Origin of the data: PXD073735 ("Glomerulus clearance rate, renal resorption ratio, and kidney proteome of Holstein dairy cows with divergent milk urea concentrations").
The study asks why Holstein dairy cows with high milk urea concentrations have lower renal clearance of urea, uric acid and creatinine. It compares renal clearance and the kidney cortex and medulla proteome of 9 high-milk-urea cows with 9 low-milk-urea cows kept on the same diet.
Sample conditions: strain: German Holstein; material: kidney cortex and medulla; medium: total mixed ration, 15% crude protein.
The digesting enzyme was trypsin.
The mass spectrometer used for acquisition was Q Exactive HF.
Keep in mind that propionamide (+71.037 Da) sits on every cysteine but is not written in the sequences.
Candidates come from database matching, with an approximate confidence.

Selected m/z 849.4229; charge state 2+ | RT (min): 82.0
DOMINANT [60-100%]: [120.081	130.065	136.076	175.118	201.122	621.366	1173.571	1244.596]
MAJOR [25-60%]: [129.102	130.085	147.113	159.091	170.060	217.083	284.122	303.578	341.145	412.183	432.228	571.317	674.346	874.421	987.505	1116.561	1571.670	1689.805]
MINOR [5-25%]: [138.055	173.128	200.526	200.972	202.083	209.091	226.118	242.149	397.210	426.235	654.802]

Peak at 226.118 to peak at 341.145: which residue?
The residue matching the gap of 115.027 is aspartate (D), residue mass 115.027.

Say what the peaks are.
{"175.12": "y_1", "226.12": "b_3", "242.15": "internal LAG", "284.12": "internal PAD", "341.15": "b_4", "397.21": "internal PADL", "674.35": "y_5", "874.42": "y_7", "987.51": "y_8", "1116.56": "y_9", "1173.57": "y_10", "1244.60": "y_11"}

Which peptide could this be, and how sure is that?
GPADLAGELAELEQER [0.99]

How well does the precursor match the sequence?
A theoretical m/z of 849.4207 puts the error at +2.6 ppm.

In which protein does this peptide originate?
Solute carrier family 2 member 11 (SLC2A11, F1MRS7), residues 230 to 245.